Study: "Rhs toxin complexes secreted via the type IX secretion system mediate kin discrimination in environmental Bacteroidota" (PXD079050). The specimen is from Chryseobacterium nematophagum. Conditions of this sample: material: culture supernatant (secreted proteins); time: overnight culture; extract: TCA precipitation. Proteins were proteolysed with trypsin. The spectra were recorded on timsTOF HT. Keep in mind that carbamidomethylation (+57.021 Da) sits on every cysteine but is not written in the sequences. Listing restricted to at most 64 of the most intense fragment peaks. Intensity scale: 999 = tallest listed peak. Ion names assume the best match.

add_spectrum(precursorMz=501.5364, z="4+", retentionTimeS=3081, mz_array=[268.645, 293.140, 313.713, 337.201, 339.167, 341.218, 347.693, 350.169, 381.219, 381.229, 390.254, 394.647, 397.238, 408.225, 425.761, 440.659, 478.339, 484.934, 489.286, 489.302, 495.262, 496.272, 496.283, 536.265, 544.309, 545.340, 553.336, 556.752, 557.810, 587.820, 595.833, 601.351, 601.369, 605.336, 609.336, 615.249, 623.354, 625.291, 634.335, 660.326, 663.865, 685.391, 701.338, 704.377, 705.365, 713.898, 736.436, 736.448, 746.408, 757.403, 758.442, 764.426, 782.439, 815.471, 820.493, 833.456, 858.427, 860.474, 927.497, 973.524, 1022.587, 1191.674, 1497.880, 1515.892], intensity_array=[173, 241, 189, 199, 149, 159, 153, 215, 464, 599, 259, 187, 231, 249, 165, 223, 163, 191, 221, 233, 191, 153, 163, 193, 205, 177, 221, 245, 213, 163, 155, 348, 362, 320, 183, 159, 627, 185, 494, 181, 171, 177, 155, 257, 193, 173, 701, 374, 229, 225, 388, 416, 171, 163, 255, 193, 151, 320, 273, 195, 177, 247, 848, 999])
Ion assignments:
381.229 y3 +PHK
623.354 y5 +EL
736.436 y6 +I
1191.674 y10
1515.892 y13 +PVK
758.442 y13(2+)
815.471 y14(2+) +N
927.497 b8
605.336 y5-H2O
833.456 y7-NH3
587.820 y10-NH3(2+)
1497.880 y13-H2O
746.408 b13-H2O(2+)
341.218 int. LLN
408.225 int. PNPV
553.336 int. PVKDL
Putative peptide: IYPNPVKDLLNIELPHK
Reliability: 0.99
Chemical formula: C94H151N23O25
Error: -4.3 ppm
Bond coverage: 7 of 16
Order not fixed by the main ion series: I1-P3, P5-K7, L9-N11, E13-L14, P15-K17